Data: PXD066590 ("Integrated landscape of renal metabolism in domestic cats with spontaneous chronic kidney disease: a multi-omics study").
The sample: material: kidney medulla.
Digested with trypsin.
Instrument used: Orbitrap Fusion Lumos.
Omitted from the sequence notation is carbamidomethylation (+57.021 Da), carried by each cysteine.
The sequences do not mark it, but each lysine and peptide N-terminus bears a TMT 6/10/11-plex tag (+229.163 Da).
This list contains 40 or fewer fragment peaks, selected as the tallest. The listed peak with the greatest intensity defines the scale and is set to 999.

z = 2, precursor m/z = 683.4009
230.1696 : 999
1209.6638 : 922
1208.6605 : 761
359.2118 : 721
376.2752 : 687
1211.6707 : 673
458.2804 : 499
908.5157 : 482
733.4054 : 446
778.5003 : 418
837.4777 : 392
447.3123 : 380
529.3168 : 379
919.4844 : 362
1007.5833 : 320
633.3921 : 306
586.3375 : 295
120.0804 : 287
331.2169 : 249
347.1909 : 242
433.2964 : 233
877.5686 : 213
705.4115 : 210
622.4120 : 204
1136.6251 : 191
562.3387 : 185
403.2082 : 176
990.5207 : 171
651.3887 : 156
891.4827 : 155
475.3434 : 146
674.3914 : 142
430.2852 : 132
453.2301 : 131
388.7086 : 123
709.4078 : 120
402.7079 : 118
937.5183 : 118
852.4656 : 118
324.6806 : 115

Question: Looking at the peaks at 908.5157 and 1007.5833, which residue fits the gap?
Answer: Observed 99.0676, residue mass 99.0684, matched to valine (V).

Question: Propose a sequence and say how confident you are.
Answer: EVAGFWAK
How sure: 99%

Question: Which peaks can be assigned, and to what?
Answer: 230.1696 = tag ion, 359.2118 = b1, 376.2752 = y1, 458.2804 = b2, 908.5157 = y6, 733.4054 = b5, 837.4777 = y5, 447.3123 = y2, 529.3168 = b3, 919.4844 = b6, 1007.5833 = y7, 633.3921 = y3, 586.3375 = b4, 120.0804 = immonium F, 331.2169 = a1, 705.4115 = a5, 990.5207 = b7, 891.4827 = y6-NH3, 674.3914 = precursor-H2O++, 430.2852 = a2

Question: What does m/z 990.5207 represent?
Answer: m/z 990.5207 is labelled b7, which refers to the first 7 residues (EVAGFWA), charge 1+.

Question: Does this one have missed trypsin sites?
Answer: It has none.